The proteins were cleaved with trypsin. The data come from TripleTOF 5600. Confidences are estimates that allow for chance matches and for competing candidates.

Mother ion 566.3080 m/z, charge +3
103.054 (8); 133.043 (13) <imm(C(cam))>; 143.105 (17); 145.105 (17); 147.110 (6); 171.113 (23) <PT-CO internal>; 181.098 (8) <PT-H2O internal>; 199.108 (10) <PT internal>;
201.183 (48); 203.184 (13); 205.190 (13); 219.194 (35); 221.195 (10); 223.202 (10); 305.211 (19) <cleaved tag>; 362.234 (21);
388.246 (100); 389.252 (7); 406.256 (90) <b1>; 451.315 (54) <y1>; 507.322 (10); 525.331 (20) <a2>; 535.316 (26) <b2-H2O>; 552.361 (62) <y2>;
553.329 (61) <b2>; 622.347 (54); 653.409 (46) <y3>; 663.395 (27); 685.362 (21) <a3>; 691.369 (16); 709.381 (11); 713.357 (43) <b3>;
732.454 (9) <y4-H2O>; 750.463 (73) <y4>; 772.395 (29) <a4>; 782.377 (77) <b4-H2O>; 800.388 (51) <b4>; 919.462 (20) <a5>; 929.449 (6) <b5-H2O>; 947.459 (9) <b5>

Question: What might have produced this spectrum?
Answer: [iTRAQ8plex]-TFC[Carbamidomethyl]SFPTTK[iTRAQ8plex]
Est. probability: 0.99

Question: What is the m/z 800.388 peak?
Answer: For m/z 800.388, the assignment is b4: the first 4 residues (TFCS), charge 1+.

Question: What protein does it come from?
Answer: Hemoglobin subunit alpha (HBA, P07405), residues 32 to 40 (other genes whose proteins hold it: 2).